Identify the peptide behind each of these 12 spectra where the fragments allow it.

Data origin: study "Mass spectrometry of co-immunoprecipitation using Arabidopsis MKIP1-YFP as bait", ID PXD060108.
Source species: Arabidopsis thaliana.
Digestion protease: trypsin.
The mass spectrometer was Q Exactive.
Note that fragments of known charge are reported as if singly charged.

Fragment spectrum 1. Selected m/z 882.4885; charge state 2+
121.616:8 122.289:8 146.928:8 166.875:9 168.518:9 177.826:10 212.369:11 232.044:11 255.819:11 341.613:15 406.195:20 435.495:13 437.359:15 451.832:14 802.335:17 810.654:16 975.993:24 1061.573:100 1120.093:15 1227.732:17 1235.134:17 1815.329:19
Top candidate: LYEIALPVFQSLSAGR
Estimated probability: 60%
Fragment matches: 406.195 (b(3)), 1061.573 (y(10))

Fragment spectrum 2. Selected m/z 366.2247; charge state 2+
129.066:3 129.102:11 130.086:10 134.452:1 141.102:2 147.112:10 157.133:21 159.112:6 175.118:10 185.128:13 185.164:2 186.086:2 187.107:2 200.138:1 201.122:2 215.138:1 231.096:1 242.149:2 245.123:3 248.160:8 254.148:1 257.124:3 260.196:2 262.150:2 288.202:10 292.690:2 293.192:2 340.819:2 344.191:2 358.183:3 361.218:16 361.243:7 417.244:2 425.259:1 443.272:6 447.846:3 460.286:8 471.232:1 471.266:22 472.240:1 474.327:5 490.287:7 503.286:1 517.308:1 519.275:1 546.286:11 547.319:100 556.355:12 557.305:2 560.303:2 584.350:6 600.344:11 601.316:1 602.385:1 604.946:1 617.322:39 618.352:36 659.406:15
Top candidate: LASVVSR
Estimated probability: 99%
Elemental formula: C31H58N10O10
Fragment matches: 157.133 (a(2)), 159.112 (internal SV-CO), 175.118 (y(1)), 185.128 (b(2)), 187.107 (internal SV), 245.123 (y(2)-NH3), 254.148 (b(3)-H2O), 262.150 (y(2)), 344.191 (y(3)-NH3), 361.218 (y(3)), 460.286 (y(4)), 547.319 (y(5)), 600.344 (y(6)-H2O), 618.352 (y(6))

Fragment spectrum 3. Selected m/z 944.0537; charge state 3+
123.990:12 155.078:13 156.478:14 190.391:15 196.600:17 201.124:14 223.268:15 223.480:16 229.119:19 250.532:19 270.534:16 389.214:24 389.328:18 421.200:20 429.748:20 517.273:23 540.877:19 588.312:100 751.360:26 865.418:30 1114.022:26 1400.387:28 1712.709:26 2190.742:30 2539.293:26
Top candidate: VEGDEDEDDVDDIENEFNYAQGANK
Estimated probability: 90%
Elemental formula: C116H168N30O53
Fragment matches: 201.124 (a(2)), 229.119 (b(2)), 389.214 (y(4)), 517.273 (y(5)), 588.312 (y(6)), 865.418 (y(8))

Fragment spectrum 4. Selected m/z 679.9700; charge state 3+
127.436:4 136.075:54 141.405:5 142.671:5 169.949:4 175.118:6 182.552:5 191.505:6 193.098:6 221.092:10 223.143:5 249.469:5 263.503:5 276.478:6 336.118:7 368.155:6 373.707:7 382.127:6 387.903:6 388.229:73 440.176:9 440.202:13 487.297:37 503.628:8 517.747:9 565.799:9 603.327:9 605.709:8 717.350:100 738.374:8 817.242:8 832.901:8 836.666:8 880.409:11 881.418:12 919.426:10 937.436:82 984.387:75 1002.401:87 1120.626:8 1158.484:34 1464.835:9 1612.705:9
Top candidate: EDEERLDDVGYDDVGGVR
Estimated probability: 90%
Elemental formula: C83H128N24O36
Fragment matches: 136.075 (imm. Y), 175.118 (y(1)), 193.098 (internal GY-CO), 221.092 (internal GY), 336.118 (internal GYD), 388.229 (y(4)), 487.297 (y(5)), 717.350 (y(7)), 832.901 (y(15)^2), 880.409 (y(8)), 881.418 (y(8) iso1), 919.426 (y(9)-H2O), 937.436 (y(9)), 984.387 (b(8)-H2O), 1002.401 (b(8)), 1158.484 (b(10))

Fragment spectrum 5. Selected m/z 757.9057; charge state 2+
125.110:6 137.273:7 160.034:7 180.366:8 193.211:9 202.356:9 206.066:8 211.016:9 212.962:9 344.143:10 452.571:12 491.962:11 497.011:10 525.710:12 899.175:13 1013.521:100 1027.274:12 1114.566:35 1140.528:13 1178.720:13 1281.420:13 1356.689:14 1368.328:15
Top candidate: SISITPEIGDDIVR
Estimated probability: 60%
Fragment matches: 344.143 (internal DDI), 1013.521 (b(10)), 1114.566 (y(10))

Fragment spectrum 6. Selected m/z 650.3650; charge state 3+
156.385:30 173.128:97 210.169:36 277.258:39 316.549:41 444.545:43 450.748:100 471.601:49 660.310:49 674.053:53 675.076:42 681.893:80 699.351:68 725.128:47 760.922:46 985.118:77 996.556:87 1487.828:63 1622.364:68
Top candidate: SIGIDTPGLVALLGSHSVGR
Estimated probability: 60%
Fragment matches: 173.128 (a(2)), 681.893 (y(14)^2), 699.351 (y(7)), 996.556 (y(10))

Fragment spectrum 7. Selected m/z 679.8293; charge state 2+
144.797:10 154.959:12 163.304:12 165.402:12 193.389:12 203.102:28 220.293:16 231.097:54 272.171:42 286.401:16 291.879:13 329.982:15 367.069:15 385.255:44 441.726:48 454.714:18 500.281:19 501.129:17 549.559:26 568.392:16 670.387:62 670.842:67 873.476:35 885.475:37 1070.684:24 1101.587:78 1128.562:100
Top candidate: TENENTGLDLPR
Estimated probability: 99%
Elemental formula: C55H91N17O23
Fragment matches: 203.102 (a(2)), 231.097 (b(2)), 272.171 (y(2)), 385.255 (y(3)), 500.281 (y(4)), 670.387 (y(6)), 885.475 (y(8)), 1128.562 (y(10))

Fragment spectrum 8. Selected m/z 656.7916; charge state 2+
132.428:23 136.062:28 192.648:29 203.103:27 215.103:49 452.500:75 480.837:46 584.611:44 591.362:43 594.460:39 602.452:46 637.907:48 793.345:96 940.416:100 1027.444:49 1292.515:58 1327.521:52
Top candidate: VDASFSSQSNDR
Estimated probability: 90%
Elemental formula: C52H81N17O23
Fragment matches: 215.103 (b(2)), 793.345 (y(7)), 940.416 (y(8)), 1027.444 (y(9))

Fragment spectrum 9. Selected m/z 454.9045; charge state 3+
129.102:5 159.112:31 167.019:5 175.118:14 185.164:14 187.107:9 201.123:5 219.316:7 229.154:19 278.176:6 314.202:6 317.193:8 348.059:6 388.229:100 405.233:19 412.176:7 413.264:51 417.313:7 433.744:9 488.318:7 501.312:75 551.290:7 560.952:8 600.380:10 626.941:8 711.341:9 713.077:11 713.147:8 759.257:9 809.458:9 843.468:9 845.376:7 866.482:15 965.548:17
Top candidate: GDTFVDGAVIAAAR
Estimated probability: 90%
Elemental formula: C59H95N17O20
Fragment matches: 175.118 (y(1)), 317.193 (y(3)), 388.229 (y(4)), 501.312 (y(5)), 600.380 (y(6)), 843.468 (y(9))

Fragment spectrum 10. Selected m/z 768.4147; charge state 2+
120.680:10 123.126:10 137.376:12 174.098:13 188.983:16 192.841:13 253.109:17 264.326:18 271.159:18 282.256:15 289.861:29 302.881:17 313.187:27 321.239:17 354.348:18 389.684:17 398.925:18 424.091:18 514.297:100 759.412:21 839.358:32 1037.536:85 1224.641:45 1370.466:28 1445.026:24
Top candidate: QAISVGFVGYPNVGK
Estimated probability: 60%
Fragment matches: 313.187 (b(3)), 514.297 (y(5)), 759.412 (precursor-H2O^2), 1037.536 (y(10))

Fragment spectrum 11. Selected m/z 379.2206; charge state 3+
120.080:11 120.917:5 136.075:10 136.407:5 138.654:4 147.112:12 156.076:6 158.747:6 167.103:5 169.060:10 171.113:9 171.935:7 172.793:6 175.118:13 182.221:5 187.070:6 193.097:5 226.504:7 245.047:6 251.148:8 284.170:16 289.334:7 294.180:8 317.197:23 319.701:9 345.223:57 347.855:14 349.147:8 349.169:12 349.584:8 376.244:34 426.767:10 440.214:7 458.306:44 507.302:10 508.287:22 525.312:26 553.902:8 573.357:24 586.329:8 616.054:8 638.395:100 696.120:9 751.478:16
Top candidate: EGPTLLQLHK
Estimated probability: 99%
Elemental formula: C51H86N14O15
Fragment matches: 147.112 (y(1)), 169.060 (b(2)-H2O), 187.070 (b(2)), 251.148 (internal LH), 284.170 (y(2)), 317.197 (y(8)^3), 319.701 (y(5)^2), 376.244 (y(6)^2), 426.767 (y(7)^2), 507.302 (y(4)-H2O), 508.287 (y(4)-NH3), 525.312 (y(4)), 638.395 (y(5)), 751.478 (y(6))

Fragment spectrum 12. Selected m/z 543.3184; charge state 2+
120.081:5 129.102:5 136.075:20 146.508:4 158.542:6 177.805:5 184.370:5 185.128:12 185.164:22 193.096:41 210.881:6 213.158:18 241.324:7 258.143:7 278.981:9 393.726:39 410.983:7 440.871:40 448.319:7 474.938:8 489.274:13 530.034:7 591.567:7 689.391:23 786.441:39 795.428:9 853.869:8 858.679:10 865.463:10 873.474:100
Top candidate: LVSPSISNLR
Estimated probability: 90%
Elemental formula: C47H84N14O15
Fragment matches: 185.164 (a(2)), 213.158 (b(2)), 393.726 (y(7)^2), 489.274 (y(4)), 689.391 (y(6)), 786.441 (y(7)), 873.474 (y(8))